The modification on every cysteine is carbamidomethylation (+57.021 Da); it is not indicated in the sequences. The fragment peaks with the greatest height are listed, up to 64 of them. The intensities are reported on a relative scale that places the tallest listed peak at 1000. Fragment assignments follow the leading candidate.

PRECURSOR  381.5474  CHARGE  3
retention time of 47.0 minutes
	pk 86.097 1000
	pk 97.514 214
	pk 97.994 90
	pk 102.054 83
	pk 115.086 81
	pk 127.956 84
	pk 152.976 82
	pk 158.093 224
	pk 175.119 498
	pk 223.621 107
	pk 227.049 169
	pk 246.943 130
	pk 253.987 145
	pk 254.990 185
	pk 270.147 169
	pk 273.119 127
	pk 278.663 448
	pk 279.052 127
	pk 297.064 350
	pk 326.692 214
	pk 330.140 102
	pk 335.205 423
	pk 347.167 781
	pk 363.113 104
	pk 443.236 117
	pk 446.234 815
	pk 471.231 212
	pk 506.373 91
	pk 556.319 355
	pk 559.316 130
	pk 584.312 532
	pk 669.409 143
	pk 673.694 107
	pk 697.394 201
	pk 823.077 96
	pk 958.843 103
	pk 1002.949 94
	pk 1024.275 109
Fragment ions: 175.12 y1, 347.17 y3, 446.23 y4, 223.62 y4 2+, 559.32 y5, 471.23 b4, 584.31 b5, 697.39 b6, 273.12 y2-NH3, 330.14 y3-NH3, 158.09 a2, 443.24 a4, 556.32 a5, 86.10 immonium L/I, 102.05 immonium E
Top hit: GQRELIVGDR, secure
Molecular formula: C47H83N17O16
Mass error: +0.0 ppm
Backbone bonds with an ion: 5 of 9
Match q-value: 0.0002
Measured neutral mass: 1141.620 Da

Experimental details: Species in the dataset: Leishmania tarentolae and Trypanosoma cruzi cruzi. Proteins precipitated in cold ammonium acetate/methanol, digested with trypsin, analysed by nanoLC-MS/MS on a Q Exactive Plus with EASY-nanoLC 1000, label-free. Cleaved with trypsin.